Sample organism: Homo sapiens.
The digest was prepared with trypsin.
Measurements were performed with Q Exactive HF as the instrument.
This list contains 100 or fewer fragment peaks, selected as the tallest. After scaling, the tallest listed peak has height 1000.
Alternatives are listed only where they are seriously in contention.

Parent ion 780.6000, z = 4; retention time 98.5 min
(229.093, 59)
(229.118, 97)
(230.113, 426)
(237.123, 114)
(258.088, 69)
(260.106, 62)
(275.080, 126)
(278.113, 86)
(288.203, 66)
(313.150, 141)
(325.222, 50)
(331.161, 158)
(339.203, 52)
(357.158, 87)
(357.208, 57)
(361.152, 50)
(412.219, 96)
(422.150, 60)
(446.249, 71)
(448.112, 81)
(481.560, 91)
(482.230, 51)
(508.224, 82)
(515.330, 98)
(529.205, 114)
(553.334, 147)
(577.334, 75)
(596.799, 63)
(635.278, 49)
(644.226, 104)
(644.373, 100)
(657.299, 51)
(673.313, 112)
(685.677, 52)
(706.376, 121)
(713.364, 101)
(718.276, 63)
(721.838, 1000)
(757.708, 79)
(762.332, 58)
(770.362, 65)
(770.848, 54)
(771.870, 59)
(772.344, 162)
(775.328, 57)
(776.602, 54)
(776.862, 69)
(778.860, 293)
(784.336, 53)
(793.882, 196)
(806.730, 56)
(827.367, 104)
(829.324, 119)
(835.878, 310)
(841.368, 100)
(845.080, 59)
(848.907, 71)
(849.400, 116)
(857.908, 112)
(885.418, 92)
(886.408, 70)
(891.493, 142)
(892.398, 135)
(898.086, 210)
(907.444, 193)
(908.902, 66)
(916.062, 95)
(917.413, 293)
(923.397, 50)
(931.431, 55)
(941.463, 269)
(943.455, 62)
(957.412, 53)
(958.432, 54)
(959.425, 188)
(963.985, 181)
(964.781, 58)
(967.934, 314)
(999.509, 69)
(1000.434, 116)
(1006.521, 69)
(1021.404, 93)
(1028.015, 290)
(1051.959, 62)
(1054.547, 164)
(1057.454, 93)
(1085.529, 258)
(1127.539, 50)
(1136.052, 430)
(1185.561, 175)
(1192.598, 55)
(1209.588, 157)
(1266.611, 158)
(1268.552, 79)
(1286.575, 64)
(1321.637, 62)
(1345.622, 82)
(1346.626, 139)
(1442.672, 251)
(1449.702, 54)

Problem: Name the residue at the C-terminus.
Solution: The residue is arginine (R).

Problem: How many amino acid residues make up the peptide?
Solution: Residue count: 26.

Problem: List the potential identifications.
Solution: DLKPVC(cam)GDDGQTYNNPC(cam)MLC(cam)HENLIR
Confidence: secure

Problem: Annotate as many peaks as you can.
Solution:
b2	229.118
y2	288.203
int KPV	325.222
b3-H2O	339.203
int PVC(cam)	357.158
b3	357.208
int C(cam)GDD	448.112
y11³⁺	481.560
y4	515.330
int PVC(cam)GD	529.205
b5	553.334
b12-NH3²⁺	635.278
y5	644.373
y10²⁺	673.313
b6	713.364
y11²⁺	721.838
y12²⁺	778.860
y13-NH3²⁺	827.367
y13²⁺	835.878
b8	885.418
y14-NH3²⁺	908.902
y14²⁺	917.413
y7	941.463
y15-NH3²⁺	959.425
y15²⁺	967.934
b9	1000.434
y17-NH3²⁺	1051.959
y8	1054.547
b10	1057.454
b12-H2O	1268.552
b12	1286.575
y10	1345.622
y11	1442.672

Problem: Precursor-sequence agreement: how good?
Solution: The computed m/z is 780.6005; the error is therefore -0.6 ppm.

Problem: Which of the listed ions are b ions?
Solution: b2, b3, b5, b6, b8, b9, b10 and b12.